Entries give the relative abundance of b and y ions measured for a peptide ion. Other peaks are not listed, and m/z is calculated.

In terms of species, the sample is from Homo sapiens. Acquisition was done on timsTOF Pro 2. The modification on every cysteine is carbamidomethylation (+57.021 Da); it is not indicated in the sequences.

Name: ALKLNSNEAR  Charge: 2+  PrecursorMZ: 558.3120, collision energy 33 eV
<pre>
productMz=246.156 | intensity=279 | label=y2
productMz=313.223 | intensity=340 | label=b3
productMz=375.199 | intensity=136 | label=y3
productMz=426.307 | intensity=272 | label=b4
productMz=489.242 | intensity=320 | label=y4
productMz=576.274 | intensity=156 | label=y5
productMz=690.317 | intensity=428 | label=y6
productMz=803.401 | intensity=999 | label=y7
productMz=931.496 | intensity=68 | label=y8
</pre>

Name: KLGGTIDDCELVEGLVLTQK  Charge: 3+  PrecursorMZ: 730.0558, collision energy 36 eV
<pre>
productMz=242.186 | intensity=247 | label=b2
productMz=275.171 | intensity=460 | label=y2
productMz=343.198 | intensity=326 | label=b7^2
productMz=376.219 | intensity=932 | label=y3
productMz=400.711 | intensity=651 | label=b8^2
productMz=444.263 | intensity=359 | label=y8^2
productMz=457.277 | intensity=292 | label=b5
productMz=480.726 | intensity=236 | label=b9^2
productMz=489.303 | intensity=494 | label=y4
productMz=545.248 | intensity=247 | label=b10^2
productMz=570.361 | intensity=932 | label=b6
productMz=588.372 | intensity=415 | label=y5
productMz=601.790 | intensity=123 | label=b11^2
productMz=651.324 | intensity=640 | label=b12^2
productMz=685.388 | intensity=752 | label=b7
productMz=701.456 | intensity=404 | label=y6
productMz=715.845 | intensity=146 | label=b13^2
productMz=758.477 | intensity=819 | label=y7
productMz=800.415 | intensity=292 | label=b8
productMz=800.898 | intensity=258 | label=b15^2
productMz=850.432 | intensity=393 | label=b16^2
productMz=866.445 | intensity=258 | label=y15^2
productMz=887.520 | intensity=427 | label=y8
productMz=960.445 | intensity=270 | label=b9
productMz=986.588 | intensity=999 | label=y9
productMz=1030.533 | intensity=573 | label=y19^2
productMz=1089.488 | intensity=876 | label=b10
productMz=1099.672 | intensity=135 | label=y10
productMz=1202.572 | intensity=517 | label=b11
productMz=1228.715 | intensity=225 | label=y11
productMz=1301.641 | intensity=123 | label=b12
productMz=1430.683 | intensity=135 | label=b13
productMz=1487.705 | intensity=112 | label=b14
</pre>

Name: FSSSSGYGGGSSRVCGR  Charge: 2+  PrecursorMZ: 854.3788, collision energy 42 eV
<pre>
productMz=392.171 | intensity=813 | label=y3
productMz=491.239 | intensity=627 | label=y4
productMz=878.426 | intensity=999 | label=y8
productMz=887.353 | intensity=906 | label=b10
productMz=974.385 | intensity=232 | label=b11
productMz=1533.639 | intensity=232 | label=b16
</pre>

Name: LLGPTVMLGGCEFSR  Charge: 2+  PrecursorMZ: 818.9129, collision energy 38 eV
<pre>
productMz=227.175 | intensity=274 | label=b2
productMz=262.151 | intensity=248 | label=y2
productMz=284.197 | intensity=248 | label=b3
productMz=538.262 | intensity=88 | label=y4
productMz=581.366 | intensity=88 | label=b6
productMz=698.293 | intensity=345 | label=y5
productMz=712.406 | intensity=88 | label=b7
productMz=755.314 | intensity=433 | label=y6
productMz=812.336 | intensity=796 | label=y7
productMz=882.512 | intensity=88 | label=b9
productMz=925.420 | intensity=999 | label=y8
productMz=1056.460 | intensity=557 | label=y9
productMz=1155.529 | intensity=97 | label=y10
productMz=1410.650 | intensity=248 | label=y13
productMz=1523.734 | intensity=186 | label=y14
</pre>

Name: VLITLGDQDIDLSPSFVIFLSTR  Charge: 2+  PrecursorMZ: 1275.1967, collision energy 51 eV
<pre>
productMz=363.199 | intensity=166 | label=y3
productMz=427.292 | intensity=400 | label=b4
productMz=476.283 | intensity=882 | label=y4
productMz=540.376 | intensity=416 | label=b5
productMz=623.351 | intensity=999 | label=y5
productMz=736.435 | intensity=483 | label=y6
productMz=835.504 | intensity=566 | label=y7
productMz=1068.594 | intensity=383 | label=b10
productMz=1166.657 | intensity=383 | label=y10
productMz=1183.620 | intensity=183 | label=b11
productMz=1296.705 | intensity=433 | label=b12
productMz=1383.737 | intensity=466 | label=b13
productMz=1481.800 | intensity=716 | label=y13
</pre>

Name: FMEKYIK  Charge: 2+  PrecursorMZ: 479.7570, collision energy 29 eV
<pre>
productMz=279.116 | intensity=917 | label=b2
productMz=408.159 | intensity=301 | label=b3
productMz=423.260 | intensity=999 | label=y3
productMz=536.254 | intensity=575 | label=b4
productMz=551.355 | intensity=630 | label=y4
productMz=680.398 | intensity=534 | label=y5
productMz=699.317 | intensity=931 | label=b5
productMz=811.438 | intensity=780 | label=y6
</pre>

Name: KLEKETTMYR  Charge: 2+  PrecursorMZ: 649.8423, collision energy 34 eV
<pre>
productMz=499.324 | intensity=186 | label=b4
productMz=570.270 | intensity=186 | label=y4
productMz=628.366 | intensity=220 | label=b5
productMz=671.318 | intensity=796 | label=y5
productMz=800.361 | intensity=999 | label=y6
productMz=928.456 | intensity=660 | label=y7
productMz=1057.498 | intensity=169 | label=y8
productMz=1124.566 | intensity=779 | label=b9
productMz=1170.582 | intensity=914 | label=y9
</pre>

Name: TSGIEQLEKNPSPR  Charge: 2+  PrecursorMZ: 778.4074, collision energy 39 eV
<pre>
productMz=246.108 | intensity=607 | label=b3
productMz=272.172 | intensity=431 | label=y2
productMz=456.257 | intensity=548 | label=y4
productMz=488.235 | intensity=685 | label=b5
productMz=570.299 | intensity=196 | label=y5
productMz=616.294 | intensity=450 | label=b6
productMz=698.394 | intensity=548 | label=y6
productMz=827.437 | intensity=196 | label=y7
productMz=1068.580 | intensity=999 | label=y9
productMz=1100.558 | intensity=235 | label=b10
productMz=1197.622 | intensity=920 | label=y10
</pre>

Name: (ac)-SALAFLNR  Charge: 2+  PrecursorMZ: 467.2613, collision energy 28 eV
<pre>
productMz=289.162 | intensity=461 | label=y2
productMz=314.171 | intensity=615 | label=b3
productMz=385.208 | intensity=476 | label=b4
productMz=402.246 | intensity=815 | label=y3
productMz=549.314 | intensity=569 | label=y4
productMz=620.352 | intensity=953 | label=y5
productMz=733.436 | intensity=999 | label=y6
</pre>

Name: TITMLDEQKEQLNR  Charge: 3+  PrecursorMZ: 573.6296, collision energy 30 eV
<pre>
productMz=522.775 | intensity=555 | label=y8^2
productMz=530.305 | intensity=365 | label=y4
productMz=580.289 | intensity=349 | label=y9^2
productMz=636.831 | intensity=951 | label=y10^2
productMz=659.347 | intensity=507 | label=y5
productMz=702.351 | intensity=919 | label=y11^2
productMz=752.875 | intensity=999 | label=y12^2
productMz=787.442 | intensity=174 | label=y6
productMz=915.501 | intensity=539 | label=y7
productMz=1159.570 | intensity=190 | label=y9
</pre>

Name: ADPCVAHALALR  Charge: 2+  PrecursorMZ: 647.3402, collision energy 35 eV
<pre>
productMz=288.203 | intensity=999 | label=y2
productMz=359.240 | intensity=656 | label=y3
productMz=444.155 | intensity=125 | label=b4
productMz=472.324 | intensity=583 | label=y4
productMz=543.223 | intensity=114 | label=b5
productMz=543.361 | intensity=520 | label=y5
productMz=680.420 | intensity=281 | label=y6
productMz=751.457 | intensity=583 | label=y7
productMz=850.526 | intensity=114 | label=y8
productMz=935.440 | intensity=104 | label=b9
productMz=1010.556 | intensity=645 | label=y9
productMz=1107.609 | intensity=416 | label=y10
productMz=1222.636 | intensity=239 | label=y11
</pre>